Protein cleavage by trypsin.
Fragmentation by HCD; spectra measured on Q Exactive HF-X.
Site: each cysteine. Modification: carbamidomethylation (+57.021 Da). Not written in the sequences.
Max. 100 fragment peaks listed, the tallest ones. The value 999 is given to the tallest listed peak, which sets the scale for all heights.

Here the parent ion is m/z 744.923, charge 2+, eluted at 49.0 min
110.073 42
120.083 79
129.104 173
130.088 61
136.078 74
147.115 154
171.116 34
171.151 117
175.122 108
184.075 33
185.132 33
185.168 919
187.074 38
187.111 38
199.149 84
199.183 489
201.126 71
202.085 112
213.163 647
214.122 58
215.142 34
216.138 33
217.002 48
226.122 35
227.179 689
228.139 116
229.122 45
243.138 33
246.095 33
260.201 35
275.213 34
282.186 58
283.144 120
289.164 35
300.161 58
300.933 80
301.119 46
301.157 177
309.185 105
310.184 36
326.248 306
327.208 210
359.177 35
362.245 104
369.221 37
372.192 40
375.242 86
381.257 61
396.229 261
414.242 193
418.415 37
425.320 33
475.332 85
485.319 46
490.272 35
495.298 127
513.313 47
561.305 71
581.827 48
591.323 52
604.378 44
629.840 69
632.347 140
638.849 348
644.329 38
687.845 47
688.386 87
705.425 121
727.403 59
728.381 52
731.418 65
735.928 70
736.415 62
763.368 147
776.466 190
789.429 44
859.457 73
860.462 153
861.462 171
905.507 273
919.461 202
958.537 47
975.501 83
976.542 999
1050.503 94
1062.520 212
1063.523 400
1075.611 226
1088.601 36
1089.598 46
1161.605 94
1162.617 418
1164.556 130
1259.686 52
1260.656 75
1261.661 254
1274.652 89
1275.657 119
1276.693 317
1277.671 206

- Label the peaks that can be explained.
  129.104 → y1-H2O
130.088 → y1-NH3
147.115 → y1
171.116 → internal VA
184.075 → internal NS-H2O
185.168 → a2
187.111 → internal SV
201.126 → internal LS
202.085 → internal NS
213.163 → b2
214.122 → internal VN
215.142 → internal EL-CO
216.138 → internal SK
243.138 → internal EL
275.213 → y2
283.144 → internal VNS-H2O
300.161 → internal VAE
301.157 → internal VNS
310.184 → b3-NH3
327.208 → b3
362.245 → y3
372.192 → internal NSVA
396.229 → b4-H2O
414.242 → b4
475.332 → y4
485.319 → a5
495.298 → b5-H2O
513.313 → b5
581.827 → y11^2
604.378 → y5
629.840 → y12-H2O^2
638.849 → y12^2
688.386 → y13^2
705.425 → y6
735.928 → parent-H2O^2
736.415 → parent-NH3^2
776.466 → y7
905.507 → y8
958.537 → y9-H2O
976.542 → y9
1075.611 → y10
1276.693 → y12

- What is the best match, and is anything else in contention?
  LVNSVAEATELSKK (confident, 99%)

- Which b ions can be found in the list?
  b2, b3, b4 and b5.

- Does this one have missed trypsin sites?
  Cleavage did not occur after K13; the total is 1.

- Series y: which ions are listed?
  y1, y2, y3, y4, y5, y6, y7, y8, y9, y10, y11, y12 and y13.